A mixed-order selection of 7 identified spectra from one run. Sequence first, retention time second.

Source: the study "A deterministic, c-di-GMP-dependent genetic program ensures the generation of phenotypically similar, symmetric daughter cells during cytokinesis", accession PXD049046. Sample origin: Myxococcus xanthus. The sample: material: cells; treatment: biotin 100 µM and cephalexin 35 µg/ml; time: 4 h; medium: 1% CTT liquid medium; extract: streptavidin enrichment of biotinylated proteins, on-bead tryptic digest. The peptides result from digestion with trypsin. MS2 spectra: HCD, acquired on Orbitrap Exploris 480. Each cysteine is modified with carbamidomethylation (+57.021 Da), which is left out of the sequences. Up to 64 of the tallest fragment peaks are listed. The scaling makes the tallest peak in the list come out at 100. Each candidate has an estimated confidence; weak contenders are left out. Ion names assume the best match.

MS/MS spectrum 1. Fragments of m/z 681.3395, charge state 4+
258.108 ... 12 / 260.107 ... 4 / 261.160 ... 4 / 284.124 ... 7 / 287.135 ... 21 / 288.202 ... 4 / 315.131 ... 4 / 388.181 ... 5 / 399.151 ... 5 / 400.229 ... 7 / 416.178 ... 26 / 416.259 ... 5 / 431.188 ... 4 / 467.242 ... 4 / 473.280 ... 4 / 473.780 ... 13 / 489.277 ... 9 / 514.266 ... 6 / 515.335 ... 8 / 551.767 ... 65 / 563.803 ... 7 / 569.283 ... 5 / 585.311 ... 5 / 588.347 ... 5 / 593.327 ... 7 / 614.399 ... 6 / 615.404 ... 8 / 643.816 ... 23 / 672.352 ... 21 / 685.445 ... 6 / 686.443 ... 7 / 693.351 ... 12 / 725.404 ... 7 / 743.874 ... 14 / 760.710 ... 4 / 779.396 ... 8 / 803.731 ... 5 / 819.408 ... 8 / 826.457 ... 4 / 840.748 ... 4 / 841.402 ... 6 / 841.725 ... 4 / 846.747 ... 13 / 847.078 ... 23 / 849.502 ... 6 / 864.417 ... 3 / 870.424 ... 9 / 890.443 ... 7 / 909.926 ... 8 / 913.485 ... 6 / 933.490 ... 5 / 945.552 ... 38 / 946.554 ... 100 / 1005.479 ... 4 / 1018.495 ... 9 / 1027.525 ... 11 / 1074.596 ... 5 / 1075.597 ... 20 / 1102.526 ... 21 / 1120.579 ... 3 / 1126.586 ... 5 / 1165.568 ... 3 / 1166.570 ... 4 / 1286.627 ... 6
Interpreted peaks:
y23^3 iso1 847.078
y12^2 643.816
y14^2 743.874
y23^3 846.747
y13^2 693.351
y10 1027.525
y5 489.277
b9 1018.495
y24^3 870.424
y15^2 779.396
y11^2 563.803
y7 725.404
y4-H2O 400.229
y10^2 514.266
y12 1286.627
y9 913.485
y6 588.347
y11 1126.586
y22^3 803.731
y8 826.457
b10 iso1 1166.570
y21^3 760.710
b10 1165.568
Likeliest peptide: LAEEARQYGFATVCVNSTHVATAAR
Conf.: 99%
Other possibilities: none in contention
Likely interfering peptide: TGQEPYAVVQLR (2+), giving b3 287.135, y2 288.202, b4 416.178, y3 416.259, y5 614.399, y8 945.552, y9 1074.596
Eluted at 21.3 min

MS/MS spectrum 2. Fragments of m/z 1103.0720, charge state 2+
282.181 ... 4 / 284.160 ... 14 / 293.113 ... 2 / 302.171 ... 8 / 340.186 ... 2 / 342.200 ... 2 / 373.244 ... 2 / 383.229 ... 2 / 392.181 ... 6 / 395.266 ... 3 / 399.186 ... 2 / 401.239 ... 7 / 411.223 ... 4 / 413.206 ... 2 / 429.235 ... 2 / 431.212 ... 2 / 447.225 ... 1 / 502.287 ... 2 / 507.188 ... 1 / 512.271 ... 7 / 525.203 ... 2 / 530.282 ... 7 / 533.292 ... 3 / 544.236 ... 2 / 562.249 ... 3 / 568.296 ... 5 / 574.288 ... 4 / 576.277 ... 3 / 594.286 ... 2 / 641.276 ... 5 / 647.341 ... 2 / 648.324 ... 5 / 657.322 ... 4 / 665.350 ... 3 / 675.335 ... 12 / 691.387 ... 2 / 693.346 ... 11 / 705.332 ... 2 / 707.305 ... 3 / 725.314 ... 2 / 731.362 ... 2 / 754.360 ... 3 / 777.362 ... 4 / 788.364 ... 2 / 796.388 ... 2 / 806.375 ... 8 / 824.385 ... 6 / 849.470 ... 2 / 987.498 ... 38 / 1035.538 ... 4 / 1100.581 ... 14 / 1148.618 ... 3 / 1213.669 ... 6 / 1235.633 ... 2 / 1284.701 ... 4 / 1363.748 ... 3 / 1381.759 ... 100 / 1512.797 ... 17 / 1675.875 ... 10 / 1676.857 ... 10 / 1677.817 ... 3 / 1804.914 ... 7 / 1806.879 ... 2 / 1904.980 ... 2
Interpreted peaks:
y13 1381.759
y9 987.498
y14 1512.797
b3-H2O 284.160
y10 1100.581
b6-H2O 675.335
b6 693.346
y15 1675.875
b3 302.171
b7-H2O 806.375
b5 530.282
b4 401.239
y16 1804.914
b5-H2O 512.271
internal VEY 392.181
y11 1213.669
b7 824.385
y6 648.324
internal PIEDAD 641.276
internal PAL 282.181
y12 1284.701
y7 777.362
a6 665.350
y5 533.292
internal PALL 395.266
y13-H2O 1363.748
a5 502.287
a7 796.388
internal EY 293.113
a4 373.244
internal SIVE 429.235
b4-H2O 383.229
internal PIE 340.186
y13^2 691.387
internal IVE 342.200
Likeliest peptide: TSIVEYMPALLPIEDADISK
Conf.: 99%
Other possibilities: none in contention
Eluted at 38.7 min

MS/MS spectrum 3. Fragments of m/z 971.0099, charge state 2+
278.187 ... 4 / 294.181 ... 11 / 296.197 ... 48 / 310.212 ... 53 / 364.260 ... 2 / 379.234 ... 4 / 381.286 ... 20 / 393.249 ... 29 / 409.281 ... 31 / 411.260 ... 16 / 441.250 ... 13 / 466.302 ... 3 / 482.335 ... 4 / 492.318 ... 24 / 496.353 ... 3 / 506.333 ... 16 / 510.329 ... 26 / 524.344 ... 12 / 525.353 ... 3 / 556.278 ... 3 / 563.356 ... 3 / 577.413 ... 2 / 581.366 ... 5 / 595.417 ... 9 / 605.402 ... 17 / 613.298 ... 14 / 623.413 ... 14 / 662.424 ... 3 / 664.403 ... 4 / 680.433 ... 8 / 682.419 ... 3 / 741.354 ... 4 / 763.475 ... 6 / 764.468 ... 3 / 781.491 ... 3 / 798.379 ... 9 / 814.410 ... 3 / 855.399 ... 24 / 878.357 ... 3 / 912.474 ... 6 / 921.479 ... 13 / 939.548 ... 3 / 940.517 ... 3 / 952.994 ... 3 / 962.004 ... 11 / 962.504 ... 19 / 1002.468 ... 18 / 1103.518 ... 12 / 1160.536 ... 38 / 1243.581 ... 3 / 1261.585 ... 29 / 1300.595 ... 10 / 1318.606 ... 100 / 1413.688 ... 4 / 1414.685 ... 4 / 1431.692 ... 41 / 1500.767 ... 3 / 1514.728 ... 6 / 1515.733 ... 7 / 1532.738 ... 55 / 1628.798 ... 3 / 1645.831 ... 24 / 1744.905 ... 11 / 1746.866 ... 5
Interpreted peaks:
y13 1318.606
y15 1532.738
internal PVL 310.212
b3 296.197
y14 1431.692
y11 1160.536
b4 409.281
y12 1261.585
b5 510.329
y8 855.399
y16 1645.831
b5-H2O 492.318
a4 381.286
p-NH3^2 962.504
y9 1002.468
b6-H2O 605.402
internal PVLT 411.260
y5 613.298
b6 623.413
y18^2 921.479
y3 441.250
y10 1103.518
internal PVLTL 524.344
p-H2O^2 962.004
y17 1744.905
y2 294.181
y13-H2O 1300.595
a6 595.417
y7 798.379
b7 680.433
y15-H2O iso1 1515.733
b8-H2O 763.475
y18-H2O^2 912.474
y15-H2O 1514.728
internal PVLTLG 581.366
a5 482.335
y14-H2O iso1 1414.685
y6 741.354
y14-H2O 1413.688
b3-H2O 278.187
y16-NH3 1628.798
y4 556.278
b16 1500.767
y16-H2O^2 814.410
b10 939.548
b7-H2O 662.424
y12-H2O 1243.581
Likeliest peptide: VPVLTLGTGTFGGQGDFFK
Conf.: 99%
Other possibilities: none in contention
Eluted at 34.5 min

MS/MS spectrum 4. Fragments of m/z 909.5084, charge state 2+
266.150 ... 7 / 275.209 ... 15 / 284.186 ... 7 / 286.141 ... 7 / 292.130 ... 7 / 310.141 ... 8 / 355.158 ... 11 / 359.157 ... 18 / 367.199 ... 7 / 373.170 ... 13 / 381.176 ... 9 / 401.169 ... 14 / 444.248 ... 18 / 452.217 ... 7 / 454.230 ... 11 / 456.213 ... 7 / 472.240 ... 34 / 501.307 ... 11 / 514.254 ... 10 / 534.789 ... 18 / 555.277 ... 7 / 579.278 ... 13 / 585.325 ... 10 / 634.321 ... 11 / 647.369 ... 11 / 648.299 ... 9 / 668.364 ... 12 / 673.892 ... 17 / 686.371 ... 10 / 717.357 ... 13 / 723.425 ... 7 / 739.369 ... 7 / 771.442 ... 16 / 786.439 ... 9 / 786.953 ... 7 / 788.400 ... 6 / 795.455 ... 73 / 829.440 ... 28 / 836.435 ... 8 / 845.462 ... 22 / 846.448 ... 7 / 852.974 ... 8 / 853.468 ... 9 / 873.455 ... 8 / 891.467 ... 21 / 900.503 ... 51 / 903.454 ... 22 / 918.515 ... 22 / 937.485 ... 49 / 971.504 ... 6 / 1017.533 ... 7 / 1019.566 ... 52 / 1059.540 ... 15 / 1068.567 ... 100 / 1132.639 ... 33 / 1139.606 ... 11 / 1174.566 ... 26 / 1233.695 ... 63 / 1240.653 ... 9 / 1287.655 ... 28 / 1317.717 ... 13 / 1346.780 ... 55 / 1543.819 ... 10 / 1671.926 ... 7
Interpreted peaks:
y14^2 795.455
y10 1233.695
y11 1346.780
y8 1019.566
b9 900.503
b5 472.240
y9 1132.639
y7 918.515
a5 444.248
internal DSGV 359.157
y11^2 673.892
y6 771.442
y2 275.209
b4 373.170
b12 1317.717
b7-H2O 668.364
b4-H2O 355.158
y4 501.307
b5-H2O 454.230
b6 585.325
b14 1543.819
b7 686.371
y15^2 iso1 853.468
y14-H2O^2 786.439
y15^2 852.974
b15 1671.926
y14-NH3^2 786.953
y12^2 723.425
Likeliest peptide: LDSGVLTLTFNRPEKK
Conf.: 99%
Other possibilities: none in contention
Eluted at 24.2 min

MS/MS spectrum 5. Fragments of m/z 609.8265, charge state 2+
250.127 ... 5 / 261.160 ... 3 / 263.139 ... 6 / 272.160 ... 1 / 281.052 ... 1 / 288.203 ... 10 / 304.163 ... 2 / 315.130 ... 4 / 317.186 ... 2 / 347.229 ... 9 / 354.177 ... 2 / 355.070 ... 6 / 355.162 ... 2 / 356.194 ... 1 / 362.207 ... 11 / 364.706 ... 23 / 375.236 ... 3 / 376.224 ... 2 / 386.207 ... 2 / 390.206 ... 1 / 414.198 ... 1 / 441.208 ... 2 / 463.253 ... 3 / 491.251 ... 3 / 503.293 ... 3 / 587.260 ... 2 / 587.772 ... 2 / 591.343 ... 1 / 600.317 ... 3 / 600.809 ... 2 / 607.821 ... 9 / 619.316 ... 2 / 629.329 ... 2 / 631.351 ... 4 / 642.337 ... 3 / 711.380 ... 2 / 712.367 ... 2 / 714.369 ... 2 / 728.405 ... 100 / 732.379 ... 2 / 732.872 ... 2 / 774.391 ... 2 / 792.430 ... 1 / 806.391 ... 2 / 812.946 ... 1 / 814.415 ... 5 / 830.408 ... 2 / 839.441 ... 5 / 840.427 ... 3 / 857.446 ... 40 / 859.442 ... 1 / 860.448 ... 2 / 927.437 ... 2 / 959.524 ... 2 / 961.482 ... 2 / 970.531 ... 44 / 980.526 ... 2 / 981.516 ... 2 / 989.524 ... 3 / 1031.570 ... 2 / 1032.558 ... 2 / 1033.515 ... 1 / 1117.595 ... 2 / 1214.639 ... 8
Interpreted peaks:
y6 728.405
y8 970.531
y7 857.446
y6^2 364.706
b3 362.207
y2 288.203
y7-H2O 839.441
y5 631.351
b4 491.251
y4 503.293
internal FI 261.160
y7-NH3 840.427
a4 463.253
y3 375.236
y6-NH3 711.380
internal PQQ 354.177
y9 1117.595
internal PQQS 441.208
internal EPQ 355.162
y6-NH3^2 356.194
Likeliest peptide: TFIEPQQSIR
Conf.: 99%
Other possibilities: none in contention
Eluted at 17.5 min

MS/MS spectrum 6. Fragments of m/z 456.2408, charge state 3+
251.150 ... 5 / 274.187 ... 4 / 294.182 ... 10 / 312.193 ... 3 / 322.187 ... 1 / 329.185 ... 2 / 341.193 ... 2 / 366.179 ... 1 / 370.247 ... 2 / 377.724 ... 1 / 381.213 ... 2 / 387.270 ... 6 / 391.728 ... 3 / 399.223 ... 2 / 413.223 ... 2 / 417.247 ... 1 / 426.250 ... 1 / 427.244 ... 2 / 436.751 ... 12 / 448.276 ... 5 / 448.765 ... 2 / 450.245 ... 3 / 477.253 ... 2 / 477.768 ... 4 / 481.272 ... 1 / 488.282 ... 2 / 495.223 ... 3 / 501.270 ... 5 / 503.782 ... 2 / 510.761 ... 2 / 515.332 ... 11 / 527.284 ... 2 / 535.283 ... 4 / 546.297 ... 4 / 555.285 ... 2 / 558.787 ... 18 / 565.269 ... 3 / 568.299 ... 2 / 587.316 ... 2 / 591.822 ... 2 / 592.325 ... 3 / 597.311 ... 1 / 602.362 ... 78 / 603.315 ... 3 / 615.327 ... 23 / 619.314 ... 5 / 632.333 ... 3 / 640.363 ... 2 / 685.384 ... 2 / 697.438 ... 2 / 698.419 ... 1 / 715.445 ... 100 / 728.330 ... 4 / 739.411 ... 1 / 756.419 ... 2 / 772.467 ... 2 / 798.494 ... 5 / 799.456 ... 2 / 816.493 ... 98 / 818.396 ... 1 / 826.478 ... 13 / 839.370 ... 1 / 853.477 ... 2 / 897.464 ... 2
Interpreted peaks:
y10^2 615.327
y9^2 558.787
y7^2 436.751
y8^2 501.270
b2 251.150
p-H2O^3 450.245
y5 603.315
b4 495.223
y4 488.282
b3 366.179
y3 417.247
Likeliest peptide: HIDEIRDALER
Conf.: 99%
Other possibilities: none in contention
Eluted at 19.6 min

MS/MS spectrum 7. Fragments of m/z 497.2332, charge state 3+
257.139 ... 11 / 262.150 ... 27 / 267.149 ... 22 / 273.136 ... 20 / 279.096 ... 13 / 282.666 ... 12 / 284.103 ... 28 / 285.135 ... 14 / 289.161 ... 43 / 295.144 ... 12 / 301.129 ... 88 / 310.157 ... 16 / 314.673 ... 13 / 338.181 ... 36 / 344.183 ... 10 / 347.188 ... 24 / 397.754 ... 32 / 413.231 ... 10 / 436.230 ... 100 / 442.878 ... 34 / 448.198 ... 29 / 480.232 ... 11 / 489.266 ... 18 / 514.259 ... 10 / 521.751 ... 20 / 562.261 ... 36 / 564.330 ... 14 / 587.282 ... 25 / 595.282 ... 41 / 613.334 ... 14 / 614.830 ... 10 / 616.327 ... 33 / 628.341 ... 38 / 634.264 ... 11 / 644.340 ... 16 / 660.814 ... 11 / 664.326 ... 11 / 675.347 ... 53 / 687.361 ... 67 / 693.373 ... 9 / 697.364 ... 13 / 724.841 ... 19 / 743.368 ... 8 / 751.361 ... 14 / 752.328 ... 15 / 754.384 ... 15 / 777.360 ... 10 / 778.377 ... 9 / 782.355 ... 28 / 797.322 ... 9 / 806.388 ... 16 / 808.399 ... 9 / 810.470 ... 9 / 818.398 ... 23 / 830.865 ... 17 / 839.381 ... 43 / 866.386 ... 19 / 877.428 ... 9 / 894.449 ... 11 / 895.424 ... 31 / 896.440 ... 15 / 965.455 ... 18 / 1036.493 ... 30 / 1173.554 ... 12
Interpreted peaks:
y4 436.230
b2 301.129
y3 289.161
y10^2 595.282
y6-H2O^2 338.181
y11^3 442.878
y8 895.424
b3 448.198
y6^2 347.188
y9^2 521.751
a2 273.136
y5 564.330
y5^2 282.666
b6 797.322
y7 808.399
y6 693.373
Likeliest peptide: YHFFSDEKFGGR
Conf.: 99%
Other possibilities: none in contention
Eluted at 21.2 min